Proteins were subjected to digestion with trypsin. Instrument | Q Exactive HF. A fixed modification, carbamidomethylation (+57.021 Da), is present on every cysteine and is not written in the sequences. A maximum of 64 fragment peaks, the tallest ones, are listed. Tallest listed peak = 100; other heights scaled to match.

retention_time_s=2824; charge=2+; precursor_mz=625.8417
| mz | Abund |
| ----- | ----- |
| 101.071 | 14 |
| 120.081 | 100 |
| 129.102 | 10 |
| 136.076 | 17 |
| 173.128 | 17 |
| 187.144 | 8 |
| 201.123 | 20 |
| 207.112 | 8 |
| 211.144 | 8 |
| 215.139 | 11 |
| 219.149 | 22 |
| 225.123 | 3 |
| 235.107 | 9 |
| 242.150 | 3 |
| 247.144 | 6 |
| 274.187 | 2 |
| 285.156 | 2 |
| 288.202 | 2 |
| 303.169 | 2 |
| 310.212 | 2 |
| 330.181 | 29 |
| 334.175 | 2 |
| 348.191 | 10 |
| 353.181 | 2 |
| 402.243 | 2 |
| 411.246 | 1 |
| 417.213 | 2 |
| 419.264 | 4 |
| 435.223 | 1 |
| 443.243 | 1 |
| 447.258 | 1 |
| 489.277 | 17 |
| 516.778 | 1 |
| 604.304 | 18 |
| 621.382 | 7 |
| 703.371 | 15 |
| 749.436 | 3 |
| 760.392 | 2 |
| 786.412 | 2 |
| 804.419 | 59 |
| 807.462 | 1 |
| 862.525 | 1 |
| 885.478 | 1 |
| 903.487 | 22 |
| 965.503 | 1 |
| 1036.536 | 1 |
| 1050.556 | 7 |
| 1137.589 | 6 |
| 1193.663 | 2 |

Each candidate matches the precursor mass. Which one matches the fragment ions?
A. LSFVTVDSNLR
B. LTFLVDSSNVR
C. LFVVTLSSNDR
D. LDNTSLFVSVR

Result: A, LSFVTVDSNLR.

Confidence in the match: almost certain
Explained peaks:
288.202 y2
402.243 y3
489.277 y4
604.304 y5
703.371 y6
804.419 y7
903.487 y8
1050.556 y9
1137.589 y10
201.123 b2
348.191 b3
447.258 b4
786.412 y7-H2O
885.478 y8-H2O
443.243 y8-H2O++
516.778 y9-H2O++
330.181 b3-H2O
173.128 a2
419.264 a4
207.112 int(SF-CO)
219.149 int(FV-CO)
235.107 int(SF)
247.144 int(FV)
334.175 int(SFV)
435.223 int(SFVT)
120.081 immonium F